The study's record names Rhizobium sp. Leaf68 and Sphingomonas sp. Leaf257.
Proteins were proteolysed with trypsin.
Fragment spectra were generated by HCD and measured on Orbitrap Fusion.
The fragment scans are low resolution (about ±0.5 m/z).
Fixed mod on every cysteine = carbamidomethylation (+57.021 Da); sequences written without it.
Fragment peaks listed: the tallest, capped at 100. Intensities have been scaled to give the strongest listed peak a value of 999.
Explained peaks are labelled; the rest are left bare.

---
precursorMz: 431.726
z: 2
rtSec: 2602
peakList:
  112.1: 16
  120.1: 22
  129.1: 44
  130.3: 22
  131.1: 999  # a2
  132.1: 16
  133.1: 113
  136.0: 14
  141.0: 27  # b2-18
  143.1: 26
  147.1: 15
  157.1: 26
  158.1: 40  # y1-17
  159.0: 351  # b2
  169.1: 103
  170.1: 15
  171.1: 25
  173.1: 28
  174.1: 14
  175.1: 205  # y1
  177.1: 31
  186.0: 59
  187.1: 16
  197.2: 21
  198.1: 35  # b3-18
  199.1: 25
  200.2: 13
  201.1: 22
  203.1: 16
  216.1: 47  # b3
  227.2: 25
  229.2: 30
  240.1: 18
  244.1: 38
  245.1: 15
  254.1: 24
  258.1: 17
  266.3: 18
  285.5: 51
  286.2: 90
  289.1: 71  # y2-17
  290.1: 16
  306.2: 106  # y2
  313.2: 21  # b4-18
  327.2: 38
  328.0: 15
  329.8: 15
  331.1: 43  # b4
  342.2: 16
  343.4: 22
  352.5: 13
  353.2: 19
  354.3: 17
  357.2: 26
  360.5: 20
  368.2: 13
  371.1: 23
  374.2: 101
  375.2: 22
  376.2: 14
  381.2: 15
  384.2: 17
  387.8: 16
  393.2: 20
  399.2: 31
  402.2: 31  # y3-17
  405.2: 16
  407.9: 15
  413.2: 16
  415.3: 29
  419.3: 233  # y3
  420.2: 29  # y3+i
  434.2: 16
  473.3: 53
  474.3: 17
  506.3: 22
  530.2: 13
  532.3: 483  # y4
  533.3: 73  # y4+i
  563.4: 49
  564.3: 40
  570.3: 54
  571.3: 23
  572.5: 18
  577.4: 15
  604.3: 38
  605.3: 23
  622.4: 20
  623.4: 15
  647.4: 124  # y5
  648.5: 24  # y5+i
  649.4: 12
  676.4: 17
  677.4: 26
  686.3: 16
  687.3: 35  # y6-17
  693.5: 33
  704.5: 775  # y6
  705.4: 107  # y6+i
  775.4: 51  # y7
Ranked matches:
* SAGDLLMR [99%]
Mods: none | Molecular formula: C35H63N11O12S | Matched intensity: 65% | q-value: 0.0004 | Observed mass: 861.437 Da | Residues whose order the peaks leave open: none